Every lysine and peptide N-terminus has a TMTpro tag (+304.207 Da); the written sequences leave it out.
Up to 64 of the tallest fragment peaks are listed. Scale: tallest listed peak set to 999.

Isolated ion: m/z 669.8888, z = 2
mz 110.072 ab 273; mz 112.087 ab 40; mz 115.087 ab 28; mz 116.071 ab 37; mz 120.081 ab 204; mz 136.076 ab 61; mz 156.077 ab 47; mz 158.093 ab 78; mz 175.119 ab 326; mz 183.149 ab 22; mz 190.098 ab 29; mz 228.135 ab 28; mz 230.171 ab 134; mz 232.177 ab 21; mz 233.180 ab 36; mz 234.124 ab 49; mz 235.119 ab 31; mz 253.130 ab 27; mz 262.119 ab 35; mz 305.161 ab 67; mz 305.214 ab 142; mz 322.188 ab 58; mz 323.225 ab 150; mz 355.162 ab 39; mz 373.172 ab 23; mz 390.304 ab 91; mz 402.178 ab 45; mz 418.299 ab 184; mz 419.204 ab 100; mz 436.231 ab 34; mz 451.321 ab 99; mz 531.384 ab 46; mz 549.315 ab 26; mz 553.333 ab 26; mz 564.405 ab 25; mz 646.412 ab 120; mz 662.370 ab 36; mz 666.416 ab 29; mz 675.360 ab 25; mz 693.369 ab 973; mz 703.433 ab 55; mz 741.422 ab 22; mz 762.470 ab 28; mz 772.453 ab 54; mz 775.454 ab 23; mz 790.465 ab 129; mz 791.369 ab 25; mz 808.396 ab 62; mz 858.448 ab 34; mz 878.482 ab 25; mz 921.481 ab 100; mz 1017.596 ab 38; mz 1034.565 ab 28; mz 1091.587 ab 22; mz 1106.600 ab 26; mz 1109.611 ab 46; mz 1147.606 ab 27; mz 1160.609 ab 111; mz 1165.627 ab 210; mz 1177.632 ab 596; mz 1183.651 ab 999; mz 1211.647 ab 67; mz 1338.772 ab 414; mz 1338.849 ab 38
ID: LLDGSINFR (almost certain)
Molecular formula: C54[13C]7H100N14[15N]2O17; Matched intensity: 49%; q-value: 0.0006; Source protein: Collagen alpha-3(VI) chain (COL6A3, P12111); Position in protein: 1643-1651; Species: Homo sapiens; Neutral mass: 1337.763 Da; Specificity: one end was not made by the enzyme
Fragment ions:
mz 110.072 ab 273 assignment ?; mz 112.087 ab 40 assignment immonium R-NH3; mz 115.087 ab 28 assignment ?; mz 116.071 ab 37 assignment ?; mz 120.081 ab 204 assignment immonium F; mz 136.076 ab 61 assignment ?; mz 156.077 ab 47 assignment ?; mz 158.093 ab 78 assignment y1-NH3+; mz 175.119 ab 326 assignment y1+; mz 183.149 ab 22 assignment ?; mz 190.098 ab 29 assignment ?; mz 228.135 ab 28 assignment ?; mz 230.171 ab 134 assignment ?; mz 232.177 ab 21 assignment ?; mz 233.180 ab 36 assignment ?; mz 234.124 ab 49 assignment ?; mz 235.119 ab 31 assignment ?; mz 253.130 ab 27 assignment ?; mz 262.119 ab 35 assignment ?; mz 305.161 ab 67 assignment y2-NH3+; mz 305.214 ab 142 assignment intact tag; mz 322.188 ab 58 assignment y2+; mz 323.225 ab 150 assignment ?; mz 355.162 ab 39 assignment ?; mz 373.172 ab 23 assignment int(LDGS); mz 390.304 ab 91 assignment a1+; mz 402.178 ab 45 assignment ?; mz 418.299 ab 184 assignment b1+; mz 419.204 ab 100 assignment y3-NH3+; mz 436.231 ab 34 assignment y3+; mz 451.321 ab 99 assignment ?; mz 531.384 ab 46 assignment b2+; mz 549.315 ab 26 assignment y4+; mz 553.333 ab 26 assignment ?; mz 564.405 ab 25 assignment ?; mz 646.412 ab 120 assignment b3+; mz 662.370 ab 36 assignment ?; mz 666.416 ab 29 assignment ?; mz 675.360 ab 25 assignment y6-H2O+; mz 693.369 ab 973 assignment y6+; mz 703.433 ab 55 assignment b4+; mz 741.422 ab 22 assignment ?; mz 762.470 ab 28 assignment a5+; mz 772.453 ab 54 assignment b5-H2O+; mz 775.454 ab 23 assignment ?; mz 790.465 ab 129 assignment b5+; mz 791.369 ab 25 assignment y7-NH3+; mz 808.396 ab 62 assignment y7+; mz 858.448 ab 34 assignment ?; mz 878.482 ab 25 assignment ?; mz 921.481 ab 100 assignment y8+; mz 1017.596 ab 38 assignment b7+; mz 1034.565 ab 28 assignment ?; mz 1091.587 ab 22 assignment ?; mz 1106.600 ab 26 assignment ?; mz 1109.611 ab 46 assignment ?; mz 1147.606 ab 27 assignment ?; mz 1160.609 ab 111 assignment ?; mz 1165.627 ab 210 assignment ?; mz 1177.632 ab 596 assignment ?; mz 1183.651 ab 999 assignment ?; mz 1211.647 ab 67 assignment ?; mz 1338.772 ab 414 assignment prec+; mz 1338.849 ab 38 assignment ?

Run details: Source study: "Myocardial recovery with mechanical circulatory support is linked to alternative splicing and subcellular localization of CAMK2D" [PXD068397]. The sample was taken from Homo sapiens. The study seeks molecular signatures of myocardial recovery (reverse remodeling) after left ventricular assist device support in heart failure. Paired pre- and post-LVAD myocardial samples from responders and non-responders, plus non-failing control hearts, were profiled by RNA-seq and TMT proteomics and phosphoproteomics, with follow-up in rodent cardiomyocytes and engineered heart tissues. The sample was digested using trypsin. Recorded on Q Exactive HF-X. These are deconvoluted peaks, so an ion of higher charge, the precursor included, can appear at its 1+ m/z.